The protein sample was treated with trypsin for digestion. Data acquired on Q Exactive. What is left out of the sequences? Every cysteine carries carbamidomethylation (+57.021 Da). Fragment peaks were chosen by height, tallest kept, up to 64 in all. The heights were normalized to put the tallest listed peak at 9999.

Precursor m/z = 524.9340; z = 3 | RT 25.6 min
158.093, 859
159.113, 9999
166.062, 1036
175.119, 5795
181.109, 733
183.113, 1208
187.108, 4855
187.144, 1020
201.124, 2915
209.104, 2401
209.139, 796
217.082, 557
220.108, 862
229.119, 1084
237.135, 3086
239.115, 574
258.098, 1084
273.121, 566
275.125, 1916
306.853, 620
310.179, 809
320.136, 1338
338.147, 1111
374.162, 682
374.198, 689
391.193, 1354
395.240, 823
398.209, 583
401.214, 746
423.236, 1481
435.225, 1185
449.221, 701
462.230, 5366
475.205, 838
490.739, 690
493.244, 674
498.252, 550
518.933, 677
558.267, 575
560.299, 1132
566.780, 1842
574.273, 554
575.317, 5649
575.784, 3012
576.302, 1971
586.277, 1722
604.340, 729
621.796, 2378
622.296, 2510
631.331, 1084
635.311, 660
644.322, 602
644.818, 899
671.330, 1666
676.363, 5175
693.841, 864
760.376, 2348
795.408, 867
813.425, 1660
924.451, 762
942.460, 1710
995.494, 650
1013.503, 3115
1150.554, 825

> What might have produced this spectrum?
SVVHHAEHTLATDR (0.99)

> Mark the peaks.
158.093: y1-NH3, 159.113: a2, 175.119: y1, 181.109: int HA-CO, 187.108: b2, 209.104: int HA, 209.139: int VH-CO, 217.082: int TD, 237.135: int VH, 239.115: int HT, 273.121: y2-NH3, 275.125: int HH, 320.136: int HAE-H2O, 338.147: int HAE, 374.162: y3-NH3, 391.193: y3, 395.240: a4, 398.209: y7-H2O(2+), 423.236: b4, 449.221: b8(2+), 462.230: y4, 475.205: int HHAE, 490.739: b9-H2O(2+), 498.252: y9-H2O(2+), 518.933: precursor-H2O(3+), 560.299: b5, 566.780: y10-H2O(2+), 575.317: y5, 575.784: y10(2+), 631.331: b6, 635.311: y11-H2O(2+), 644.322: y11(2+), 644.818: y11(2+) iso1, 676.363: y6, 693.841: y12(2+), 760.376: b7, 795.408: y7-H2O, 813.425: y7, 924.451: y8-H2O, 942.460: y8, 995.494: y9-H2O, 1013.503: y9, 1150.554: y10

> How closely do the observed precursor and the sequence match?
Theory gives m/z 524.9341; the error is then -0.2 ppm.